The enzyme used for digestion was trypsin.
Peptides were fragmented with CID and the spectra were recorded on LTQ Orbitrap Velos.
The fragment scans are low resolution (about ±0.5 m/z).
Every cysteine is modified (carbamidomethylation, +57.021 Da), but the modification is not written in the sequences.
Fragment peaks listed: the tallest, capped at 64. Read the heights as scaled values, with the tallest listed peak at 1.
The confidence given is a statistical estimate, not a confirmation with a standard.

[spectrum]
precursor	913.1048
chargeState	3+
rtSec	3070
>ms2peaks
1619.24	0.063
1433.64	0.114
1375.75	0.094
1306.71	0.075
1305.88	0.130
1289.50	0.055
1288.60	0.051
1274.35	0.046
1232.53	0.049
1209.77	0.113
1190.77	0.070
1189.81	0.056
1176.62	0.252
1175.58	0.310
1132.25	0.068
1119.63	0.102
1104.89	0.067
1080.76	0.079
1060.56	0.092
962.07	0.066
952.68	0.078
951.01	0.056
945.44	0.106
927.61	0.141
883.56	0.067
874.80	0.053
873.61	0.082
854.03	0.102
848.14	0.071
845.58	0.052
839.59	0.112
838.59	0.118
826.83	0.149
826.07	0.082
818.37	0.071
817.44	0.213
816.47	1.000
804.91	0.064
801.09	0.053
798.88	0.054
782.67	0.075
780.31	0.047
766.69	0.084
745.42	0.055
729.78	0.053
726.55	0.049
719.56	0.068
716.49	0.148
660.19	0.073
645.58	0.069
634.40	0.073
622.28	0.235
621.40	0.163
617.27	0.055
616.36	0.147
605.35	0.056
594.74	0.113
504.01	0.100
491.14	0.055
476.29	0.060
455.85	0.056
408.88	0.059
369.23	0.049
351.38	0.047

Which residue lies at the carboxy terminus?
Arginine, written R.

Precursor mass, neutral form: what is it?
2736.293 Da, where the mass equals 3 times (m/z − 1.00728).

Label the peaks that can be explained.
[(408.88, "y8^2"), (476.29, "y4"), (504.01, "b10^2"), (605.35, "y5"), (616.36, "b6-18"), (617.27, "b6-18 13C"), (634.40, "b6"), (716.49, "b15-18^2"), (719.56, "y7"), (766.69, "y15^2"), (801.09, "y16-18^2"), (816.47, "y8"), (817.44, "y8 13C"), (838.59, "b8"), (927.61, "y9-18"), (945.44, "y9"), (952.68, "b19-18^2"), (1060.56, "y10"), (1119.63, "b11"), (1175.58, "y11"), (1176.62, "y11 13C"), (1189.81, "b12-17"), (1288.60, "y12"), (1305.88, "b13"), (1306.71, "b13 13C"), (1375.75, "y13")]

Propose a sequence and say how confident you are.
LGQHVVGM[Oxidation]APLSVGSLDDEPGGEAETR, probability 99%

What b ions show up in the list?
b6, b8, b10, b11 and b13.

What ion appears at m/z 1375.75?
For m/z 1375.75, the assignment is y13: the last 13 residues (SLDDEPGGEAETR), charge 1+.

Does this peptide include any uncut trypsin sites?
Zero.